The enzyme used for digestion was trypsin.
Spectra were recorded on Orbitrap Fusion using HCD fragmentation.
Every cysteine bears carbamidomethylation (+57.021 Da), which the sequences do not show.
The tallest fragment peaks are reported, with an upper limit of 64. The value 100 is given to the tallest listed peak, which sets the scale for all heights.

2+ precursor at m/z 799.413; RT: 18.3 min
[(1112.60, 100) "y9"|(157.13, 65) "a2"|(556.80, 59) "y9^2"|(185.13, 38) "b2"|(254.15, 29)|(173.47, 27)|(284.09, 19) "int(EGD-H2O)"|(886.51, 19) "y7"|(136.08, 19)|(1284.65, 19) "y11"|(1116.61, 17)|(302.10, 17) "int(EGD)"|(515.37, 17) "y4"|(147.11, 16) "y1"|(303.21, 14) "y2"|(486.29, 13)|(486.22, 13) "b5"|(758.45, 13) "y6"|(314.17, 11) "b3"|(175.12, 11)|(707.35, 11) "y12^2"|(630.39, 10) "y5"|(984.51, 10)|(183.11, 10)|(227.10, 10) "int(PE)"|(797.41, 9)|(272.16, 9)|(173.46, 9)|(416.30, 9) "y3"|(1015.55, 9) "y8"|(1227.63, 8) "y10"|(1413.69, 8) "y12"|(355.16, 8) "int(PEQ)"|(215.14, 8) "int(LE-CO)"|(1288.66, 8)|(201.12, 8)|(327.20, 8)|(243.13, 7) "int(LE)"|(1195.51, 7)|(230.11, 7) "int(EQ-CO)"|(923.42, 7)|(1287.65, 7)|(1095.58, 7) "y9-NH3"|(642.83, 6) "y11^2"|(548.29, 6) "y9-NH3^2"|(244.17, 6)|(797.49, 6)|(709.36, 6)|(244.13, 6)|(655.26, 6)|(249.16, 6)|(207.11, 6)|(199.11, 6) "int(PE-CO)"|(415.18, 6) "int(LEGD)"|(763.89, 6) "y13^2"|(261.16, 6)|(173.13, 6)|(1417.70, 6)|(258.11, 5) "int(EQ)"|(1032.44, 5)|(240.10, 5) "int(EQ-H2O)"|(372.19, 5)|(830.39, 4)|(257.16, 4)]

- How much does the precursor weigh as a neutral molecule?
  In daltons, 1596.811, from (m/z − 1.00728) × 2.

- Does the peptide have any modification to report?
  No.

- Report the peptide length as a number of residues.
  The peptide is 14 residues long.

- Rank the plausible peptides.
  ALEGDPEQQDVIRK, almost certain, 99%

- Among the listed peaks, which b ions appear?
  b2, b3 and b5.